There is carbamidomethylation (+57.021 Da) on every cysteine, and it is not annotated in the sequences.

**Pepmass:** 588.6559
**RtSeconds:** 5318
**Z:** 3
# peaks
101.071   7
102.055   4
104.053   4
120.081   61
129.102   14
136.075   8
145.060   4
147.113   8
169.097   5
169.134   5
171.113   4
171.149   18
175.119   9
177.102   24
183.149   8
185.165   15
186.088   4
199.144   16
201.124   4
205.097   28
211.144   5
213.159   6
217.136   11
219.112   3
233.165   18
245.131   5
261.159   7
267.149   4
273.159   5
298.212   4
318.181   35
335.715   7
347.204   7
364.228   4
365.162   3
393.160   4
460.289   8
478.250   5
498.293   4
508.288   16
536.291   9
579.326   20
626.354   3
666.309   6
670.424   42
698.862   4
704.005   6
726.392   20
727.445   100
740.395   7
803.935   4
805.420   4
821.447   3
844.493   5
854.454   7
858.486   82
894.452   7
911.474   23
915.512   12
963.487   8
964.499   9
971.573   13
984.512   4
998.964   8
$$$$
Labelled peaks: 175.119: y1 +R | 508.288: y4 +GYL | 579.326: y5 +A | 726.392: y6 +F | 854.454: y7 +Q | 911.474: y8 +G | 199.144: b2 +VV | 298.212: b3 +V | 498.293: b5 +AE | 626.354: b6 +Q | 740.395: b7 +N | 894.452: y8-NH3 | 171.149: a2 | 101.071: Imm-Q | 102.055: Imm-E | 120.081: Imm-F | 136.075: Imm-Y
Leading candidate: VVVAEQNLGQFAGYLR
Confidence: good
Competing matches: -
Modifications: none
Elemental formula: C80H126N22O23
Theoretical neutral mass: 1762.9366 Da
Precursor mass error: +5.2 ppm
Matched intensity: 29%
Cleavages seen: 11 of 15
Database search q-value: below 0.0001
Apparently also in the isolation window: GFIMGPILATR, charge 2, m/z 588.33; its peaks: 205.097: b2 | 318.181: b3 | 347.204: y3 | 460.289: y4 | 670.424: y6 | 727.445: y7 | 858.486: y8 | 971.573: y9

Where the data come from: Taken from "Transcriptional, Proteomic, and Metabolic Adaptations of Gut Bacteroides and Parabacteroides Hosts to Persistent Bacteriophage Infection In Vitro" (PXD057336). Protease for the digest: trypsin. Instrument and fragmentation method: Orbitrap Exploris 480, HCD.